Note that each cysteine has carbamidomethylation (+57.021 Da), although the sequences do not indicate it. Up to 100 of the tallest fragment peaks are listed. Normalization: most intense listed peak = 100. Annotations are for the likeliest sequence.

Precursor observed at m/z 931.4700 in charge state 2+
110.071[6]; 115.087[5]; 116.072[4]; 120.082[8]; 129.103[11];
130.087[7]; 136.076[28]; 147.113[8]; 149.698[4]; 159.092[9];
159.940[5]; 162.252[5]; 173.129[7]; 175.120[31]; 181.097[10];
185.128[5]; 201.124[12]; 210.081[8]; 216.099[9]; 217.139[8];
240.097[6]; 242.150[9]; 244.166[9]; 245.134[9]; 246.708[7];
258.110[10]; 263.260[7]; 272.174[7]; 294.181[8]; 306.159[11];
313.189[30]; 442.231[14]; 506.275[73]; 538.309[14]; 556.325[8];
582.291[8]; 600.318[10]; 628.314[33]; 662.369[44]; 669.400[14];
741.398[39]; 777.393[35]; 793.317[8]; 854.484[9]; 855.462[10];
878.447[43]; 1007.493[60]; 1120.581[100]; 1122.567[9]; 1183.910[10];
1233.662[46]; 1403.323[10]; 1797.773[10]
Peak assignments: y(1) +R at 175.120 | y(2) +M at 306.159 | y(4) +SL at 506.275 | y(6) +GV at 662.369 | y(7) +D at 777.393 | y(8) +T at 878.447 | y(9) +E at 1007.493 | y(10) +L at 1120.581 | y(11) +I at 1233.662 | b(2) +AL at 185.128 | b(3) +Q at 313.189 | b(4) +E at 442.231 | b(5) +W at 628.314 | b(6) +I at 741.398 | b(7) +L at 854.484 | a(5) at 600.318 | int(SL-CO) at 173.129 | int(SL) at 201.124 | int(LM-CO) at 217.139 | int(QE-H2O) at 240.097 | int(LQ) at 242.150 | int(LM) at 245.134 | int(QE) at 258.110 | immonium W at 159.092
Matches:
  ALQEWILETDGVSLMR with an M+1 precursor - 90%
Elemental formula: C82H133N21O26S
Share of listed intensity explained: 72%
Backbone bonds with an ion: 12 of 15
From protein: DNA-directed RNA polymerase II subunit RPB1 (POLR2A, P24928)

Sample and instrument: Sampled organism(s): Homo sapiens. Enzymatic digestion was performed using trypsin. Fragmentation = HCD.